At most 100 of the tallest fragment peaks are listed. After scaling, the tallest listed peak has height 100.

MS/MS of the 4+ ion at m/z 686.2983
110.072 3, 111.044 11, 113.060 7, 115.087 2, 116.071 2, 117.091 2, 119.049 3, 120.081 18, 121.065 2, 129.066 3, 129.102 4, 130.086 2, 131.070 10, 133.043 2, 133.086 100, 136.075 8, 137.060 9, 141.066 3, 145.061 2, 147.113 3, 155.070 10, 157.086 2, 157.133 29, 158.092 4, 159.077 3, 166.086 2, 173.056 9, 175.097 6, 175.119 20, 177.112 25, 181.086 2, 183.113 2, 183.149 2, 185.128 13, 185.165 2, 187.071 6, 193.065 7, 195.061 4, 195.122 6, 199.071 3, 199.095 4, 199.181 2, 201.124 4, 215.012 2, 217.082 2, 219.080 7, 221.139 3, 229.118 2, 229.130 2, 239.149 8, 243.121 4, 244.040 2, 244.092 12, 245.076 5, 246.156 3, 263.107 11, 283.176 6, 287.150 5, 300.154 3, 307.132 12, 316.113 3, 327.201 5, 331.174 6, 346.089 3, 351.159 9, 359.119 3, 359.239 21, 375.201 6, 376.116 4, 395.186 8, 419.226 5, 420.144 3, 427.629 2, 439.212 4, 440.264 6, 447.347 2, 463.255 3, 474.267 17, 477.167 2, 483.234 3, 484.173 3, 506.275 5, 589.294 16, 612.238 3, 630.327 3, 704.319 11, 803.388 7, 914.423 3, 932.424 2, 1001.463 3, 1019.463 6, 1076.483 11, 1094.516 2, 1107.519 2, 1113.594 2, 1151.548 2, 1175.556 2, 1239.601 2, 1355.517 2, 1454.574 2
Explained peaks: 175.119 (y1) | 246.156 (y2) | 359.239 (y3) | 474.267 (y4) | 589.294 (y5) | 704.319 (y6) | 803.388 (y7) | 932.424 (y8) | 1019.463 (y9) | 1076.483 (y10) | 1175.556 (y11) | 185.128 (b2) | 300.154 (b3) | 158.092 (y1-NH3) | 229.130 (y2-NH3) | 914.423 (y8-H2O) | 157.133 (a2) | 244.092 (int ADG) | 316.113 (int ADE) | 346.089 (int DDD) | 359.119 (int DGAD) | 133.043 (immonium C(cam))
Ranked matches:
1) LADGADEAADLVVEC[+57.0215]VGSEVDDDLAR plus a calcium ion in place of two protons (+37.947 Da), site not determined	90%
Precursor neutral mass: 2741.164 Da

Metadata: Species listed for the study: Spodoptera frugiperda and Trichoplusia ni. Experimental condition: strain: Sf21; material: cells; extract: tryptic peptides, high pH reversed-phase prefractionated; method: MaxQuant Andromeda peak list, HCD FTMS. The peptides result from digestion with trypsin. Peaks come from MaxQuant's processed lists, in which most multiply charged fragments are given as 1+.